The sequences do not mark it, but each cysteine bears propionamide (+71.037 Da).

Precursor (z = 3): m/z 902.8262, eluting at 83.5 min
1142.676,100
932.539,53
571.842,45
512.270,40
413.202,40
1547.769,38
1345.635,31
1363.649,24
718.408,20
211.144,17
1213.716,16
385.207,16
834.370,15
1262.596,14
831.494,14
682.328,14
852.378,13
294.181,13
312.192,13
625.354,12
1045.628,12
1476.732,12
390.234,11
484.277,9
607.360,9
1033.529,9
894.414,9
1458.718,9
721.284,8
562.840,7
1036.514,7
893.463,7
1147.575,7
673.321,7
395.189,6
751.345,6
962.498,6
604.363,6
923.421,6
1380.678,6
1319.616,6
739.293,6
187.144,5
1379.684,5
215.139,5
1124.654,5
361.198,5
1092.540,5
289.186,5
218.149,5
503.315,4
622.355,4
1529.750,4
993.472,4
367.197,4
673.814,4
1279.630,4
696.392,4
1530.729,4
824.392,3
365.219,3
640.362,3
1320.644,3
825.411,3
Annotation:
- y2 +AK, 218.15
- y3 +A, 289.19
- y4 +T, 390.23
- y5 +I, 503.32
- y6 +T, 604.36
- y7 +N, 718.41
- y8 +L, 831.49
- y9 +T, 932.54
- y10 +I, 1045.63
- y11 +P, 1142.68
- y11^2, 571.84
- y12 +A, 1213.72
- y12^2, 607.36
- b12, 1279.63
- b13 +T, 1380.68
- y11-18^2, 562.84
- b4-17, 413.20
- b5-17, 512.27
- b6-17, 625.35
- b7-17, 696.39
- b9-17, 962.50
- b10-17, 1033.53
- b11-17, 1147.58
- b12-17, 1262.60
- b13-17, 1363.65
- b13-17^2, 682.33
- b14-17, 1476.73
- b15-17, 1547.77
- int TL-28, 187.14
- int PI, 211.14
- int TL, 215.14
- int PIT-18, 294.18
- int PIT, 312.19
- int PITLNT, 640.36
Top hit: QSTLVIAEHANDTLAPITLNTITAAK
Chance of being right: 99%
Modifications: none | Theoretical neutral mass: 2705.4600 Da | Mass error: -1.2 ppm | Matched intensity: 73% | Bond coverage: 13 of 25 | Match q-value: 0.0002 | Organism: Bos taurus | Measured neutral mass: 2705.457 Da | Specificity: one end was not made by the enzyme

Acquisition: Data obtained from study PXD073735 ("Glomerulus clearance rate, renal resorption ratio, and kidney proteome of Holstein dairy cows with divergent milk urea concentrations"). This one is from Bos taurus. Experimental condition: strain: German Holstein; material: kidney cortex and medulla; medium: total mixed ration, 15% crude protein. The proteins had been digested by trypsin. What were the spectra measured on? Q Exactive HF.